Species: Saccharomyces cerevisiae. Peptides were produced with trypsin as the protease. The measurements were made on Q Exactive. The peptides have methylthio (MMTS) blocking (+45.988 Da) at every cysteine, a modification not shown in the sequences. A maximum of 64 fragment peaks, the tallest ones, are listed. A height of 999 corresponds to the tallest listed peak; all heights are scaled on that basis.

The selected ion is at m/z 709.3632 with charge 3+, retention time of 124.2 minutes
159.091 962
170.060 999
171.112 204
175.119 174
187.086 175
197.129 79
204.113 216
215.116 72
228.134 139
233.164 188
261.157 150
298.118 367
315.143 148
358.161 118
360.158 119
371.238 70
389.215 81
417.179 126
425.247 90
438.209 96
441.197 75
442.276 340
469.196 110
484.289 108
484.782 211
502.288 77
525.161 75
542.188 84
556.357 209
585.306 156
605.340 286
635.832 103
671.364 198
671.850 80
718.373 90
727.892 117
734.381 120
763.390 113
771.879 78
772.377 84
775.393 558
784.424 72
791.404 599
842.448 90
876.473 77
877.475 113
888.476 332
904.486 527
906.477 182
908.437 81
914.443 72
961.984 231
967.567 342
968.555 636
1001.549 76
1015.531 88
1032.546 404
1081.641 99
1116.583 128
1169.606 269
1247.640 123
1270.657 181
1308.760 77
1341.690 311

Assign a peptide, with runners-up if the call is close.
WQEDLIATHQLGEYPLGR - 99%

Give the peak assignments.
Imm-W 159.09
internal LG 171.11
y(1) 175.12
y(2)-NH3 215.12
b(2)-NH3 298.12
b(2) 315.14
internal EDL 358.16
y(4)-NH3 425.25
internal ATHQ 438.21
y(4) 442.28
b(4)-NH3 542.19
y(10)^2+ 585.31
y(5) 605.34
y(11)^2+ 635.83
y(13)^2+ 727.89
y(6) 734.38
y(14)^2+ 784.42
y(7) 791.40
y(8) 904.49
y(16)^2+ 906.48
y(17)-NH3^2+ 961.98
y(9)-NH3 1015.53
y(9) 1032.55
y(10) 1169.61
y(11) 1270.66
y(12) 1341.69